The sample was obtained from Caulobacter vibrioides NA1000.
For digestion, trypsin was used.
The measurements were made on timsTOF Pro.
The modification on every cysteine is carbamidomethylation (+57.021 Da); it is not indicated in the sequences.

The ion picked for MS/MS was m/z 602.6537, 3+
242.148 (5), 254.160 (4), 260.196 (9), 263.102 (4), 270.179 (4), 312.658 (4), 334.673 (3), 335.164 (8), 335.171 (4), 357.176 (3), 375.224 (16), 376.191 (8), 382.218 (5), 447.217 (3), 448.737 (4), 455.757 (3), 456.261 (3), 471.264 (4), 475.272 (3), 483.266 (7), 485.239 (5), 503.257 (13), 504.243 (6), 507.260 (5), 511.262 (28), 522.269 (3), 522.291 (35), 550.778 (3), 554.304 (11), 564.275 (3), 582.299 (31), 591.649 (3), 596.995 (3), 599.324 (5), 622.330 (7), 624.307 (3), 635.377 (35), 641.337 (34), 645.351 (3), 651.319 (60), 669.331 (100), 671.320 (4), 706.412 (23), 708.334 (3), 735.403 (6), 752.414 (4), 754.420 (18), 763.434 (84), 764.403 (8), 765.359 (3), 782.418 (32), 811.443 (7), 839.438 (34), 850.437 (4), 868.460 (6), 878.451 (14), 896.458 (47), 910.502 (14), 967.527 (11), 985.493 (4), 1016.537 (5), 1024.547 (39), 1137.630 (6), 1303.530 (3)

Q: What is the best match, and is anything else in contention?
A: {"RPGAEASLGGFGALFDLK": "99%"}

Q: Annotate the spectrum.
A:
260.196 → y2
375.224 → y3
522.291 → y4
635.377 → y5
706.412 → y6
763.434 → y7
910.502 → y8
455.757 → y8++
967.527 → y9
1024.547 → y10
1137.630 → y11
254.160 → b2
382.218 → b4
511.262 → b5
582.299 → b6
669.331 → b7
335.171 → b7++
782.418 → b8
839.438 → b9
896.458 → b10
448.737 → b10++
522.269 → b11++
550.778 → b12++
651.319 → b7-H2O
764.403 → b8-H2O
878.451 → b10-H2O
483.266 → a5
554.304 → a6
641.337 → a7
754.420 → a8
811.443 → a9
868.460 → a10
242.148 → internal GAL
263.102 → internal FD
456.261 → y8++ M+1

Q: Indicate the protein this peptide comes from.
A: Phosphoribosylformylglycinamidine cyclo-ligase (purM, A0A0H3C924), residues 36 to 53.

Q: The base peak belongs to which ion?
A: The peak at m/z 669.331 is the ion b7, which here means the first 7 residues (RPGAEAS), charge 1+.